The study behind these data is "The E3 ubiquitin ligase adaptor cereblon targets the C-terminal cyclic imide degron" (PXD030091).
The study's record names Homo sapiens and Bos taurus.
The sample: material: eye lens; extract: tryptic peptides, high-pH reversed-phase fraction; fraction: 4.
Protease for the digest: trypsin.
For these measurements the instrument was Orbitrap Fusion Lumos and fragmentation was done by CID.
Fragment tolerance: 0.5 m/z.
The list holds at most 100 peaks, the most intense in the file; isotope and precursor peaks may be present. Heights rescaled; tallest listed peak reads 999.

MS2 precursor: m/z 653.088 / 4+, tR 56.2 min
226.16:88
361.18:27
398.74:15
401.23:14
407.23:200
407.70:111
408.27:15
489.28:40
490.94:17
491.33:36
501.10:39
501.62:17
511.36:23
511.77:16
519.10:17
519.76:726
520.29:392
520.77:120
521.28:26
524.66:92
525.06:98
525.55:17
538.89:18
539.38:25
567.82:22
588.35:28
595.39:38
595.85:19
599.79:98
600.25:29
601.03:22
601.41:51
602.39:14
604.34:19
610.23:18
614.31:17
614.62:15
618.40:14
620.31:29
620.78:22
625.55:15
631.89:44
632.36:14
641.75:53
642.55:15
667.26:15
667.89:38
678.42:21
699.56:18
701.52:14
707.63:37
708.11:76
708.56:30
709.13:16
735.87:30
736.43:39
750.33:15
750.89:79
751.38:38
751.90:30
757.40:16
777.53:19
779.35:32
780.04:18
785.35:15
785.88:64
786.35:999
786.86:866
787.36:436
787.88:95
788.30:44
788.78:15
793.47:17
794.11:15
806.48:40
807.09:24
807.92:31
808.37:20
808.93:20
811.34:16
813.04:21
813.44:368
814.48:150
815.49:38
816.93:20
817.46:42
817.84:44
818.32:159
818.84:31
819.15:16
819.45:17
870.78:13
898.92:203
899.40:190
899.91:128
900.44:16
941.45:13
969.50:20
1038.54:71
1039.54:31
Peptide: (tmt)-GDYK(tmt)DSGDFGAPQPQVQSVR
Assignment confidence: strong
PTMs: a TMT 6/10/11-plex tag on the N-terminus and a TMT 6/10/11-plex tag on K4
Molecular formula: C108[13C]8H179N29[15N]2O37
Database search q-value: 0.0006
Neutral mass: 2608.323 Da
Peak annotations: 361.18 [y3] | 407.23 [y7++] | 489.28 [y4] | 519.76 [y9++ or b5++] | 588.35 [y5] | 750.89 [b10++] | 786.35 [b11++] | 813.44 [y7] | 814.48 [y7 13C] | 898.92 [b13++] | 1038.54 [y9] | 1039.54 [y9 13C]